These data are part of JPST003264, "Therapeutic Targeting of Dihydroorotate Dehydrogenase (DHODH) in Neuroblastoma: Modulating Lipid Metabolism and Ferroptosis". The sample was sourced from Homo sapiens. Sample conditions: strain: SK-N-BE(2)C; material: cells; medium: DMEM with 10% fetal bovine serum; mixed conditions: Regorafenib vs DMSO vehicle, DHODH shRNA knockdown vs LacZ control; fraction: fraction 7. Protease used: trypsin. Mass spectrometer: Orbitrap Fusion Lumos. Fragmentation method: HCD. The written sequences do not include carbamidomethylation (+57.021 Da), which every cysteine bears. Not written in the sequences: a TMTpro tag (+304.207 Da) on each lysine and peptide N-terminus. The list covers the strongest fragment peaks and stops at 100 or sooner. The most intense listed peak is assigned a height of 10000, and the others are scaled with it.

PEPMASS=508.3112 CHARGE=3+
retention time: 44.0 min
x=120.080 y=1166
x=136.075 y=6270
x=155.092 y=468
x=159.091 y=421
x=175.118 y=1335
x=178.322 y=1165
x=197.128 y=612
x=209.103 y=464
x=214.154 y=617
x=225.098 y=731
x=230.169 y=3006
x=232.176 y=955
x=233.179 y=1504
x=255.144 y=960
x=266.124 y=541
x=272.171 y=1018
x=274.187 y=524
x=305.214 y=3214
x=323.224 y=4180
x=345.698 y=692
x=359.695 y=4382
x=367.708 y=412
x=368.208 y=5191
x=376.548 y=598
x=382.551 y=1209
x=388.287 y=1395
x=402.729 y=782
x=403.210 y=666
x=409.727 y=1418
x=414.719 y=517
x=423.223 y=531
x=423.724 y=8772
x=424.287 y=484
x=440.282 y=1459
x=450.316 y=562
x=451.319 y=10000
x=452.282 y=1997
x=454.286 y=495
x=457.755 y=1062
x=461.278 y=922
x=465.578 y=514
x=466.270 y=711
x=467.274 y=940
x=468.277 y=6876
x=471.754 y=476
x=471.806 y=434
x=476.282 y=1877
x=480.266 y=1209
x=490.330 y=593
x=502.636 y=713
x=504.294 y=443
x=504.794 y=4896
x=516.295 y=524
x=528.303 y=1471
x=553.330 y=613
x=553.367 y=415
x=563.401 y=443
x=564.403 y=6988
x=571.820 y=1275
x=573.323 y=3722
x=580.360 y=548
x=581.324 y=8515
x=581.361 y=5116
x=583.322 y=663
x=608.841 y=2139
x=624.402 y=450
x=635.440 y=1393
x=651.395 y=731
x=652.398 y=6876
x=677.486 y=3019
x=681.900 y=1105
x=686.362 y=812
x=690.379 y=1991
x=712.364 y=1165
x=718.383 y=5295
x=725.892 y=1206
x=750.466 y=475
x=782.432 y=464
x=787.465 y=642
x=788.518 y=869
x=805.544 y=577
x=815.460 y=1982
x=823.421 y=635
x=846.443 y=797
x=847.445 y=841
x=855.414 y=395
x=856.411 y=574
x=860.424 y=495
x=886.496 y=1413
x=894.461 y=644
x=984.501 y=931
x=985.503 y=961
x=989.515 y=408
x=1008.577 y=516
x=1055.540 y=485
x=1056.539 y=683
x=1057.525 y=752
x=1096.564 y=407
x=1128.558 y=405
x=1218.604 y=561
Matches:
1) FEHQLIK [0.99]
Modifications: only the fixed ones
Formula: C59[13C]14H117N13[15N]4O17
Calculated monoisotopic mass: 1521.9164 Da
Precursor error: -3.1 ppm
Intensity explained: 37%
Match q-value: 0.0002
Taxon: Homo sapiens
Neutral mass: 1521.912 Da
Ion assignments: immonium F at 120.080; cleaved tag at 305.214; b3++ at 359.695; b4-H2O++ at 414.719; b4++ at 423.724; a1 at 424.287; y1 at 451.319; b1 at 452.282; b5-NH3++ at 471.754; y5++ at 471.806; b5++ at 480.266; parent-NH3+++ at 502.636; a2 at 553.330; y2 at 564.403; b2 at 581.324; y3 at 677.486; b3 at 718.383; y4-NH3 at 788.518; y4 at 805.544; b4 at 846.443; b4 M+1 at 847.445